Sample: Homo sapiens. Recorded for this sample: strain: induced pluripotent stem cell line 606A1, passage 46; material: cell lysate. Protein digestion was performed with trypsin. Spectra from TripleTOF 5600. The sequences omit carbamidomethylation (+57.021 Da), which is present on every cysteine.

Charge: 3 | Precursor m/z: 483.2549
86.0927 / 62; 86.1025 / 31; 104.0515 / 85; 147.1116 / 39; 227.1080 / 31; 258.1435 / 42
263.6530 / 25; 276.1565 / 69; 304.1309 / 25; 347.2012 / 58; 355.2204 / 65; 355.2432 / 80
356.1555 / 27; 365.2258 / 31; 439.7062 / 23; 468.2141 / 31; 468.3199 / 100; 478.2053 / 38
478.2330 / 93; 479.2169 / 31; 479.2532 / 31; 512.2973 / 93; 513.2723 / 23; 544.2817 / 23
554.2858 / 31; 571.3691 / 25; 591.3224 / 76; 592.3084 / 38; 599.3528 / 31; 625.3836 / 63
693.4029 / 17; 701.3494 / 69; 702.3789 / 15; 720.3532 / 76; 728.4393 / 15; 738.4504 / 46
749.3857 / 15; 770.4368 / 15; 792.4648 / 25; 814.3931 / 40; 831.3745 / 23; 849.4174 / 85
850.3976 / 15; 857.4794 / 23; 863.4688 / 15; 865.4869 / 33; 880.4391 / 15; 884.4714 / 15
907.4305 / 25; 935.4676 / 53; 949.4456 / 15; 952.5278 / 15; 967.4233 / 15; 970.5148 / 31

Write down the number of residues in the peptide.
12 residues long.

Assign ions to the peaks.
147.1116 y1 +K | 276.1565 y2 +E | 478.2330 y4 +MA | 591.3224 y5 +I | 720.3532 y6 +E | 849.4174 y7 +E | 468.3199 b4 | 599.3528 b5 +M | 970.5148 b8 +EEI | 258.1435 y2-H2O | 952.5278 b8-H2O | 104.0515 imm M

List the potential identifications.
1. LIQLMEEIMAEK: firm